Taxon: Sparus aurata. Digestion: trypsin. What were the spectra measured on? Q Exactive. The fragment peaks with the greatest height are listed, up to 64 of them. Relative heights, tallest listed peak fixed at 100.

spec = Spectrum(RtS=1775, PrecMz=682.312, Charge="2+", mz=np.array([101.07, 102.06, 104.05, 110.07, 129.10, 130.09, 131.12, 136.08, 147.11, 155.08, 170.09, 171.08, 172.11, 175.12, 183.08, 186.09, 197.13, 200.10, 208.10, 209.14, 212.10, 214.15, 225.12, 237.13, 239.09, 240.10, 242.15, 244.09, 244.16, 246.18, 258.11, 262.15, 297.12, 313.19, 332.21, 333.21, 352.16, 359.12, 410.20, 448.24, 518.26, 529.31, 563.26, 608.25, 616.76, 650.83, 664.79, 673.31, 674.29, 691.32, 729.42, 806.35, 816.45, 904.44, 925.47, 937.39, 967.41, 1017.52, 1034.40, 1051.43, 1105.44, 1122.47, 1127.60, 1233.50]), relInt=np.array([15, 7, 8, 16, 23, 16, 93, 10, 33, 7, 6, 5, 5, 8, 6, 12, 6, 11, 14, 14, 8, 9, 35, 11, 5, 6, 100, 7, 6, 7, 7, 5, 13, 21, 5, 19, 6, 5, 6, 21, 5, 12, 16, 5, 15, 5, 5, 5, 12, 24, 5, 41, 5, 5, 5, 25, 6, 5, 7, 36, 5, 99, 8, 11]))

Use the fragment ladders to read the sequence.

The precursor is at m/z 682.312, its charge is 2+, and its neutral mass is 1362.609 Da.

y ions: C-terminus first, starting mass water plus a proton (19.018):
y1 147.11: +128.09 = K
y2 246.18: +99.07 = V
y3 333.21: +87.03 = S
y4 448.24: +115.03 = D
y5 563.26: +115.02 = D
y6 691.32: +128.06 = Q
y7 806.35: +115.03 = D
y8 937.39: +131.04 = M
y9 1051.43: +114.04 = N
y10 1122.47: +71.04 = A
Delta (MH+ - last y): 241.15 = possibly L/I + Q (order not shown)

b series | from N-terminus | start H+ (1.007):
b2 242.15: +241.14 = possibly L/I + Q (order not shown)
b3 313.19: +71.04 = A

Combined: [241.14]ANMDQDDSVK. These steps give only the mass of each gap.

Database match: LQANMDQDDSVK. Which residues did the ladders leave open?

241.14 = LQ (calculated 241.143)
The peptide's calculated mass is 1362.609 Da.

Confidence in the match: confident, 99%
Fragment matches:
101.07 → imm Q
104.05 → imm M
129.10 → y1-H2O
130.09 → y1-NH3
147.11 → y1
172.11 → internal QA-CO
186.09 → internal AN
200.10 → internal QA
214.15 → a2
225.12 → b2-NH3
242.15 → b2
244.09 → internal DQ
246.18 → y2
313.19 → b3
333.21 → y3
359.12 → internal DQD
410.20 → b4-NH3
448.24 → y4
563.26 → y5
616.76 → y11-H2O++
674.29 → y6-NH3
691.32 → y6
806.35 → y7
937.39 → y8
1034.40 → y9-NH3
1051.43 → y9
1105.44 → y10-NH3
1122.47 → y10
1233.50 → y11-NH3
Apparently also in the isolation window: TSSASNSSLPAVSR, 2+, precursor 682.34. Ions: y1 175.12, y2 262.15, y5 529.31, y7 729.42, y8 816.45, y10 1017.52